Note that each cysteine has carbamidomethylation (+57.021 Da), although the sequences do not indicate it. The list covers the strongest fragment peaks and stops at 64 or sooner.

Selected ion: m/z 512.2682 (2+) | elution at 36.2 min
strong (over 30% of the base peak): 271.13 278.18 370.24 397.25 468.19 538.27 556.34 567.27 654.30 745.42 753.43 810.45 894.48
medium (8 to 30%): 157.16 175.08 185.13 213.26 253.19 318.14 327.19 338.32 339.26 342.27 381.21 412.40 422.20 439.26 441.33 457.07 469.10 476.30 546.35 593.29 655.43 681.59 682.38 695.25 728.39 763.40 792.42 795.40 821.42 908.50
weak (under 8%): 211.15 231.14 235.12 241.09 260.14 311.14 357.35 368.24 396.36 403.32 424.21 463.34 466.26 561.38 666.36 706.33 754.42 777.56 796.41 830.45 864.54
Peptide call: AAQVSVSQHP, 99%
Mods: none
Precursor error: +7.2 ppm
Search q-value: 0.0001
Protein match: GrpE protein homolog (LDBPK_300760, A0A3Q8IJ81)
Neutral mass: 1022.522 Da
Order not fixed by the main ion series: Q8-H9
Labelled peaks:
y4 468.19
y6 654.30
y7 753.43
b4 370.24
b3 271.13
b6-H2O 538.27
y5 567.27
b6 556.34
b5-H2O 439.26
a4 342.27
y8²⁺ 441.33
y2 or b3-H2O 253.19
y3 381.21
b9 908.50
y4 iso1 469.10
y6 iso1 655.43
y7-H2O²⁺ 368.24
y2-H2O 235.12
y8-NH3 864.54

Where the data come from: Sample species: Leishmania donovani. Recorded for this sample: strain: HU3; material: promastigote cells; time: mid-logarithmic growth phase; medium: RPMI with 10% fetal bovine serum and hemin. Protease used: trypsin. The instrument used was LTQ Orbitrap Velos. Expect fragment mass errors of up to 0.5 m/z.